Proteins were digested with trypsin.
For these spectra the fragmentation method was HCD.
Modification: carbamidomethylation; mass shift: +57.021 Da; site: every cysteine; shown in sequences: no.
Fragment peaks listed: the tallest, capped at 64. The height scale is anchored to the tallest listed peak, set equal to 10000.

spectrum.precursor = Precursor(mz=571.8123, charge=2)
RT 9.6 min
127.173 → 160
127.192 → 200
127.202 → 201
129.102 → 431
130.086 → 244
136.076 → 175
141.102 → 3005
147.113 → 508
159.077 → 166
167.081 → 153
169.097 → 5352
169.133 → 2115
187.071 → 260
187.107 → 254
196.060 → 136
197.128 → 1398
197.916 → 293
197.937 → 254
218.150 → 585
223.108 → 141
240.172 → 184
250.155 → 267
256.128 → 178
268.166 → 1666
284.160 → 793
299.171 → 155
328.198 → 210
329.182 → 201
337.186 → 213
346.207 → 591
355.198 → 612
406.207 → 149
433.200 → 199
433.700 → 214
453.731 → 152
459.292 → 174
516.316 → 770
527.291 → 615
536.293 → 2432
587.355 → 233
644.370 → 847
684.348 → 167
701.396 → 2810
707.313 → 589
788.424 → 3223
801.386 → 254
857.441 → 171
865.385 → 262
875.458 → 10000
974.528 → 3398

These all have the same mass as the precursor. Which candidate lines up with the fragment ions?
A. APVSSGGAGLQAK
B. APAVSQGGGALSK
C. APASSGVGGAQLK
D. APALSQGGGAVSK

A fits best. Matches (b and y ions) = 15 for A, 4 for B, 6 for C and 4 for D.

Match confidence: very strong, 99%
Fragment assignments: 129.102 y1-H2O, 130.086 y1-NH3, 141.102 a2, 147.113 y1, 169.097 b2, 169.133 int PV-CO, 187.107 int VS, 197.128 int PV, 218.150 y2, 240.172 a3, 250.155 b3-H2O, 268.166 b3, 284.160 int PVS, 299.171 int GLQ, 328.198 y3-H2O, 329.182 y3-NH3, 337.186 b4-H2O, 346.207 y3, 355.198 b4, 459.292 y4, 516.316 y5, 527.291 y12-H2O++, 536.293 y12++, 587.355 y6, 644.370 y7, 701.396 y8, 788.424 y9, 857.441 y10-H2O, 875.458 y10, 974.528 y11